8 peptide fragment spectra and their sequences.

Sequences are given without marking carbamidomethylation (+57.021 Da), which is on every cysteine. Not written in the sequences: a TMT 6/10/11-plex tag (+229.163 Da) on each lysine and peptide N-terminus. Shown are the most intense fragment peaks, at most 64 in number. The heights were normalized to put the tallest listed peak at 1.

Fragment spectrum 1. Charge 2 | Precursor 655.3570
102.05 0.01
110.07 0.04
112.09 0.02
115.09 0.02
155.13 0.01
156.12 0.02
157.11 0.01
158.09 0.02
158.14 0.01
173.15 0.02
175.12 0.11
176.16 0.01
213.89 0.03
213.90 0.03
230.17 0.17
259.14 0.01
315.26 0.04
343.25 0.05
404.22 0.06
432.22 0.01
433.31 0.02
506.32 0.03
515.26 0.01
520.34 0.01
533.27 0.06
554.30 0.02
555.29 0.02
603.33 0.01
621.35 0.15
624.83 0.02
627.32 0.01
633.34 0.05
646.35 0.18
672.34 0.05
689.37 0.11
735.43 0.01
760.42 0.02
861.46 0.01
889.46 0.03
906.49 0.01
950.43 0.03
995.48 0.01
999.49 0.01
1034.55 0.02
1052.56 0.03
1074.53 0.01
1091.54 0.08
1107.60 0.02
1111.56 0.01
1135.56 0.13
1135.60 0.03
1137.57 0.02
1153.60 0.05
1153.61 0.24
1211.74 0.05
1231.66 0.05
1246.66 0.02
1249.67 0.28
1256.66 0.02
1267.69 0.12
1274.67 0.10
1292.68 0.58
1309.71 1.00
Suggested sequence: IYDREQTR
Conf.: 99%
Lower-ranked matches: n/a
Calculated monoisotopic mass: 1308.6989 Da | Order not fixed by the main ion series: none
Ion assignments: 175.12 y1; 404.22 y3; 533.27 y4; 689.37 y5; 343.25 b1; 506.32 b2; 621.35 b3; 906.49 b5; 1034.55 b6; 1135.60 b7; 157.11 y1-H2O; 158.09 y1-NH3; 259.14 y2-NH3; 515.26 y4-H2O; 672.34 y5-NH3; 950.43 y7-NH3; 603.33 b3-H2O; 760.42 b4-NH3; 889.46 b5-NH3; 315.26 a1; 1107.60 a7; 646.35 parent-H2O^2; 1309.71 parent; 102.05 immonium E; 112.09 immonium R-NH3; 230.17 whole tag

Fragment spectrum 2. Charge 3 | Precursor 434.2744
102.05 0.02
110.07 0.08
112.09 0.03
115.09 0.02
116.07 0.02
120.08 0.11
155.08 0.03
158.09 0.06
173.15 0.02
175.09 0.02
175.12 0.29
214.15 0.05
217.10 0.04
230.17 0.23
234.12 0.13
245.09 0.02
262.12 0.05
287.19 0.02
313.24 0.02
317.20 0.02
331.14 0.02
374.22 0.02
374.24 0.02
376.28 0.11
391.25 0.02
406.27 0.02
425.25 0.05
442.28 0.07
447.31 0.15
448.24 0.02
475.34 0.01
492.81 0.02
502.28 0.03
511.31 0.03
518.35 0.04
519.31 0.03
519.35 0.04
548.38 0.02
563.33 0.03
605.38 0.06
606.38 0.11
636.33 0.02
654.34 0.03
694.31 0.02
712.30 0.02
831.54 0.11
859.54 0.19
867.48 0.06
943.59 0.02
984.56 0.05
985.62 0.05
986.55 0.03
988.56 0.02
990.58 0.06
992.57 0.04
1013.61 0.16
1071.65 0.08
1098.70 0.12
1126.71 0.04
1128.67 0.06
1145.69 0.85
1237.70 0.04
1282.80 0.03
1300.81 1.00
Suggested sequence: SGQKPGLR
Conf.: 99%
Lower-ranked matches: n/a
Calculated monoisotopic mass: 1299.8029 Da | Order not fixed by the main ion series: P5-G6
Ion assignments: 175.12 y1; 442.28 y4; 492.81 y7^2; 317.20 b1; 374.22 b2; 502.28 b3; 859.54 b4; 1013.61 b6; 1126.71 b7; 158.09 y1-NH3; 425.25 y4-NH3; 831.54 a4; 985.62 a6; 1098.70 a7; 1300.81 parent; 112.09 immonium R-NH3; 230.17 whole tag

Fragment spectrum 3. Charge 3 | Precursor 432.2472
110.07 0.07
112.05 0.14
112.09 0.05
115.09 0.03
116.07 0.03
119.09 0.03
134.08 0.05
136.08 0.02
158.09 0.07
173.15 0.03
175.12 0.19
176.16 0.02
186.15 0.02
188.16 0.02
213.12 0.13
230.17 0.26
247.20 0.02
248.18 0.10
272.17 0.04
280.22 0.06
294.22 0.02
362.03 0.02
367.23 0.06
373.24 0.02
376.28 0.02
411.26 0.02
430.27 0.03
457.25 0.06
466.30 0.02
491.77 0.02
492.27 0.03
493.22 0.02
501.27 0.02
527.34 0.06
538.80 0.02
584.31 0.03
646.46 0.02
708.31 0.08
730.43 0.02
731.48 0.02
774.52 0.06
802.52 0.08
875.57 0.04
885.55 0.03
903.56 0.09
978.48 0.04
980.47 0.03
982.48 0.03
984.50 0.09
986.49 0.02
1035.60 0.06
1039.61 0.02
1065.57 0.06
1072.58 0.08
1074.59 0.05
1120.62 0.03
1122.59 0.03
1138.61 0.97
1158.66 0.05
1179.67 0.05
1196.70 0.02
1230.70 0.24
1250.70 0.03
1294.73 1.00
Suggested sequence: KSGATCGR
Conf.: 90%
Lower-ranked matches: n/a
Calculated monoisotopic mass: 1293.7229 Da | Order not fixed by the main ion series: S2-G3, C6-G7
Ion assignments: 175.12 y1; 493.22 y4; 708.31 y7; 294.22 b1^2; 731.48 b3; 802.52 b4; 903.56 b5; 1120.62 b7; 158.09 y1-NH3; 885.55 b5-H2O; 646.46 a2; 774.52 a4; 875.57 a5; 1294.73 parent; 112.09 immonium R-NH3; 230.17 whole tag

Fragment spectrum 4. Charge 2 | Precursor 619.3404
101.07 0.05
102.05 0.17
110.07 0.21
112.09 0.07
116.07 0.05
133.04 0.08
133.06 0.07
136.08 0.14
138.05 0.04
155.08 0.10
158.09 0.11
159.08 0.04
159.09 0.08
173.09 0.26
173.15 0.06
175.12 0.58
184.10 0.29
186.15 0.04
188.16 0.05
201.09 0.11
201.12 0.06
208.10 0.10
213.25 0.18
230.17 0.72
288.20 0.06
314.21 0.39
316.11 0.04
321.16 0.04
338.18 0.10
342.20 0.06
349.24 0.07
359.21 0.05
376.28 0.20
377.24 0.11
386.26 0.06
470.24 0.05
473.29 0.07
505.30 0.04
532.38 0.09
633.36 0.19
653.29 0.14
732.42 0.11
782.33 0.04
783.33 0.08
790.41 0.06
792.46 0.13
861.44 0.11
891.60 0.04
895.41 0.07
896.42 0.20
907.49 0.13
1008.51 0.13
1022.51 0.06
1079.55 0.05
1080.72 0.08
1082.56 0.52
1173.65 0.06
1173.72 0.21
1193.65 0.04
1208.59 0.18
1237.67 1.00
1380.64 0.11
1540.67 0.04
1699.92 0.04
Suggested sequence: FAGAGVTTER
Conf.: 99%
Lower-ranked matches: n/a
Calculated monoisotopic mass: 1236.6665 Da | Order not fixed by the main ion series: A4-G5, T7-E9
Ion assignments: 175.12 y1; 790.41 y8; 861.44 y9; 377.24 b1; 505.30 b3; 633.36 b5; 732.42 b6; 158.09 y1-NH3; 349.24 a1; 1237.67 parent; 102.05 immonium E; 112.09 immonium R-NH3; 230.17 whole tag

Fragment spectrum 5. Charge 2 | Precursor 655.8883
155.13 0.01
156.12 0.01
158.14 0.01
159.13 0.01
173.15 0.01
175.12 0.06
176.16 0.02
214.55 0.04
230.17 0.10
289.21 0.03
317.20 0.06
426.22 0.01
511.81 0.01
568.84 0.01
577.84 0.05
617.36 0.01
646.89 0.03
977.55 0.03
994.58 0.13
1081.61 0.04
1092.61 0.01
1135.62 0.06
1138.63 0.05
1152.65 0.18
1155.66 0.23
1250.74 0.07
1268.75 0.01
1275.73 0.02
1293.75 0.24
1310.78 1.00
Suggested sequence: SPNKHNR
Conf.: 90%
Lower-ranked matches: n/a
Calculated monoisotopic mass: 1309.7621 Da | Order not fixed by the main ion series: P2-K4
Ion assignments: 175.12 y1; 426.22 y3; 994.58 y6; 317.20 b1; 511.81 b5^2; 568.84 b6^2; 977.55 y6-NH3; 289.21 a1; 646.89 parent-H2O^2; 1310.78 parent; 230.17 whole tag

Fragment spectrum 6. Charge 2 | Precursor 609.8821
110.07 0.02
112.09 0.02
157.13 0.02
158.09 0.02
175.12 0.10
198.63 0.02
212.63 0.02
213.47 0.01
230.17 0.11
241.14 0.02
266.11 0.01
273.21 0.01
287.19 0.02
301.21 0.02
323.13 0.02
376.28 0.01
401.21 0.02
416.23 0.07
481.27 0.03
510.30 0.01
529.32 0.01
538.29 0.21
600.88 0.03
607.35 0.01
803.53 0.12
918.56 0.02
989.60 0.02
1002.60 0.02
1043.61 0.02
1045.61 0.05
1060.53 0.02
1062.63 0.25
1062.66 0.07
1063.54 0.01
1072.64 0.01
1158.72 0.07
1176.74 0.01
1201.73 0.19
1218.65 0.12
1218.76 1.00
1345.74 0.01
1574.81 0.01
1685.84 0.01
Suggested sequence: ADLASKR
Conf.: 90%
Lower-ranked matches: n/a
Calculated monoisotopic mass: 1217.7498 Da | Order not fixed by the main ion series: A4-K6
Ion assignments: 175.12 y1; 803.53 y5; 918.56 y6; 301.21 b1; 416.23 b2; 529.32 b3; 158.09 y1-NH3; 273.21 a1; 600.88 parent-H2O^2; 1218.76 parent; 112.09 immonium R-NH3; 230.17 whole tag

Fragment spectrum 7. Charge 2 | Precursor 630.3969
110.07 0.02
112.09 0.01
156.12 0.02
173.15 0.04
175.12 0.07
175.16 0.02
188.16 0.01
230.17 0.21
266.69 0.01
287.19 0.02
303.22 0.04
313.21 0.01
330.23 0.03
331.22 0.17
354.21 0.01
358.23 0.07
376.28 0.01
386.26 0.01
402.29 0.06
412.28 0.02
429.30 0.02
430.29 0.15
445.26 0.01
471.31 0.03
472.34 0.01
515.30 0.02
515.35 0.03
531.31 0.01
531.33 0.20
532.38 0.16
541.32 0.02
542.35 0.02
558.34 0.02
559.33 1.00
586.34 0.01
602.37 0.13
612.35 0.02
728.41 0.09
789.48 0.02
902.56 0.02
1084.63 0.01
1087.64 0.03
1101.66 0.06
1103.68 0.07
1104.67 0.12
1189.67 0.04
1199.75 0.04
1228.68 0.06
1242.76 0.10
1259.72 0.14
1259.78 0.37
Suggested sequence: QIADARK
Conf.: 85%
Lower-ranked matches: QIAADRK [5%]
Calculated monoisotopic mass: 1258.7763 Da | Order not fixed by the main ion series: D4-A5
Ion assignments, assuming the first: 376.28 y1; 532.38 y2; 789.48 y5; 902.56 y6; 358.23 b1; 471.31 b2; 542.35 b3; 728.41 b5; 515.35 y2-NH3; 330.23 a1; 1259.78 parent; 112.09 immonium R-NH3; 230.17 whole tag

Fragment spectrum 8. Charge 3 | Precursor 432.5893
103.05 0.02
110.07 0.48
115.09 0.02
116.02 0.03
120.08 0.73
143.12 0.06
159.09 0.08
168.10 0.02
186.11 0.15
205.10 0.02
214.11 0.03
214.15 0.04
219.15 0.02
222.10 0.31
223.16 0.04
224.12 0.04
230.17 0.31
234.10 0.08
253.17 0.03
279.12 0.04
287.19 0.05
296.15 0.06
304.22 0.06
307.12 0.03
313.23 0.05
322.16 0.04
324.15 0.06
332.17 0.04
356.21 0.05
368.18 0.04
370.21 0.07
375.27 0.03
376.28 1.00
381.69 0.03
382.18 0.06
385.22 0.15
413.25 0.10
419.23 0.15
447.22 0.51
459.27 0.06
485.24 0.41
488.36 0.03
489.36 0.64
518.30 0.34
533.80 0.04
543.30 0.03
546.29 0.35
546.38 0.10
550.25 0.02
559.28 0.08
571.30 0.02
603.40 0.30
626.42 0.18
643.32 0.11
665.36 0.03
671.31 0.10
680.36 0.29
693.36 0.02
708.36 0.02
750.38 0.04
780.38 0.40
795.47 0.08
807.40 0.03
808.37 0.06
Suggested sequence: GCVFGGLK
Conf.: 99%
Lower-ranked matches: n/a
Calculated monoisotopic mass: 1294.7473 Da | Order not fixed by the main ion series: none
Ion assignments: 376.28 y1; 489.36 y2; 546.38 y3; 603.40 y4; 287.19 b1; 447.22 b2; 546.29 b3; 693.36 b4; 750.38 b5; 807.40 b6; 419.23 a2; 518.30 a3; 665.36 a4; 205.10 internal FG; 120.08 immonium F; 230.17 whole tag

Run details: This sample is of Homo sapiens origin. Cleavage enzyme: trypsin. The mass spectrometer used for acquisition was Q Exactive HF-X. Where isotope peaks gave a fragment's charge, it was converted to its singly charged m/z.